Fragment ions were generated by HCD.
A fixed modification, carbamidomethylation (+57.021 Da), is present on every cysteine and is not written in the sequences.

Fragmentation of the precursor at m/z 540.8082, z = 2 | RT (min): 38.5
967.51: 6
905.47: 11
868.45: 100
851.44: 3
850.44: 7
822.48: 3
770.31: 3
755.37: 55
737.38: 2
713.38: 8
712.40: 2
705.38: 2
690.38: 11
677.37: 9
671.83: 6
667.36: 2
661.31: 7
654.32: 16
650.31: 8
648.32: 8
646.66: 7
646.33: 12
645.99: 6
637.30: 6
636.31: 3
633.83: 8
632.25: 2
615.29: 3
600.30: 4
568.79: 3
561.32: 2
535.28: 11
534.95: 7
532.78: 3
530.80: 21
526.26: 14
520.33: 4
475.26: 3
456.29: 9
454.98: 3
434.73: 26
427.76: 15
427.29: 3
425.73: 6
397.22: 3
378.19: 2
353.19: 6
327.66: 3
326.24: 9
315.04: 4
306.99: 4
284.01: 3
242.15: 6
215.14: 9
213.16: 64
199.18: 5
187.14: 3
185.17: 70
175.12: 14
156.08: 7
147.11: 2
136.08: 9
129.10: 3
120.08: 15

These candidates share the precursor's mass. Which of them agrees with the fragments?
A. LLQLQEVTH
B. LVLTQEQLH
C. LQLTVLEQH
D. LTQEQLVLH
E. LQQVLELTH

Candidate B. Tally of matched b and y ions: 2 for A, 12 for B, 4 for C, 5 for D and 3 for E.

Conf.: near certain, 99%
Ions assigned:
156.08,y(1) +H
397.22,y(3) +QL
526.26,y(4) +E
654.32,y(5) +Q
327.66,y(5)^2
755.37,y(6) +T
378.19,y(6)^2
868.45,y(7) +L
434.73,y(7)^2
213.16,b(2) +LV
326.24,b(3) +L
427.29,b(4) +T
636.31,y(5)-H2O
637.30,y(5)-NH3
850.44,y(7)-H2O
425.73,y(7)-H2O^2
475.26,y(8)-H2O^2
667.36,b(6)-NH3
185.17,a(2)
187.14,LT-CO internal
215.14,LT internal
242.15,QL internal